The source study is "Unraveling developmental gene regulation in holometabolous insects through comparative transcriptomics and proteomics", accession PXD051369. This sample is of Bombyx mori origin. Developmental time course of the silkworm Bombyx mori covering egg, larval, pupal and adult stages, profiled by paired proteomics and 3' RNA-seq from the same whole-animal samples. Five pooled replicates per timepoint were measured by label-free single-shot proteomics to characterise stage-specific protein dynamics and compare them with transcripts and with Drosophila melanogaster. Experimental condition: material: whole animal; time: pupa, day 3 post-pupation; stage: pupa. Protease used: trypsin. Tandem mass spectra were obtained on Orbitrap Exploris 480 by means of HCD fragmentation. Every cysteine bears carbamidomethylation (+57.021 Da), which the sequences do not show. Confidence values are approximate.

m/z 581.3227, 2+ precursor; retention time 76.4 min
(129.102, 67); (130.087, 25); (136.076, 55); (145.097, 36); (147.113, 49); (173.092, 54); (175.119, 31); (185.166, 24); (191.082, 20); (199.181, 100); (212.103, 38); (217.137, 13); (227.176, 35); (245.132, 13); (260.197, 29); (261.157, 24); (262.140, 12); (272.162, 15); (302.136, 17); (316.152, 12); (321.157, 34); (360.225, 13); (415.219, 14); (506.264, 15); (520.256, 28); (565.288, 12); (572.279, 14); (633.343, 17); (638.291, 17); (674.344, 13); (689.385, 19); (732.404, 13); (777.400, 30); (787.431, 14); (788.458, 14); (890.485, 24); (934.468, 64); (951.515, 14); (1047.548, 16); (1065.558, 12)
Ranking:
1. TAVLSDISDIK: 0.95
Calculated mass: 1160.6289 Da
Precursor error: +1.7 ppm
Intensity explained: 33%
Cleavages seen: 5 of 10
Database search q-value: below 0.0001
Precursor neutral mass: 1160.631 Da
Interpreted peaks:
y1-H2O	129.10
y1-NH3	130.09
a2	145.10
y1	147.11
b2	173.09
y2	260.20
b3	272.16
internal-LSD	316.15
internal-VLSD	415.22
y7	777.40
y8	890.49
Likely also present: ILSDVLCVNK, charge 2, m/z 580.82; its peaks: b2 227.18, y2 261.16, y3 360.23, y4 520.26, y5 633.34, y6 732.40, y8 934.47, y9 1047.55